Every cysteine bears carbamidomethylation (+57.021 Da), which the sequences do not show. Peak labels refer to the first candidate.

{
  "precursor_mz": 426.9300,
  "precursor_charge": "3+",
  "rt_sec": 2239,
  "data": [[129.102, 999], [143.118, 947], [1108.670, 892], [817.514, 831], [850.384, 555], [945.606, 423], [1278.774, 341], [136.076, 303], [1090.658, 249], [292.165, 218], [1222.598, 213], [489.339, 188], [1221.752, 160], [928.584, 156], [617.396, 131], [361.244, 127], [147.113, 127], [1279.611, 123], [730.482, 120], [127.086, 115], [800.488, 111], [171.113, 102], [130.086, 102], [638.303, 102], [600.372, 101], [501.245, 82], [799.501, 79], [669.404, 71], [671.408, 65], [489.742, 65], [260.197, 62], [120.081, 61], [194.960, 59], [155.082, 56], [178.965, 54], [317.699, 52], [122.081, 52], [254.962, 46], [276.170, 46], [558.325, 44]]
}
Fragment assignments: {"129.102": "y1-H2O", "130.086": "y1-NH3", "136.076": "Y immonium", "143.118": "a2", "147.113": "y1", "171.113": "b2", "260.197": "y2", "292.165": "int YK", "361.244": "y3", "489.339": "y4", "558.325": "b10-NH3++", "600.372": "y5-NH3", "617.396": "y5", "730.482": "y6", "799.501": "y7-H2O", "800.488": "y7-NH3", "817.514": "y7", "928.584": "y8-NH3", "945.606": "y8", "1090.658": "y9-H2O", "1108.670": "y9", "1221.752": "y10", "1278.774": "precursor"}
Putative IDs:
#1 GLYKSIQKTLK | secure, 99%
Elemental formula: C59H103N15O16; Theoretical neutral mass: 1277.7707 Da; Mass error: -2.0 ppm; Source protein: Very-long-chain (3R)-3-hydroxyacyl-CoA dehydratase 1 (HACD1, B0YJ81); Protein positions: 106-116; Precursor neutral mass: 1277.768 Da; Residues whose order the peaks leave open: none

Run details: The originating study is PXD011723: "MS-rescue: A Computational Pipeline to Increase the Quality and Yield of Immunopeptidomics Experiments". The sample was prepared from Homo sapiens. No digest: the peptides were measured without adding a protease. Acquisition instrument: Orbitrap Fusion Lumos.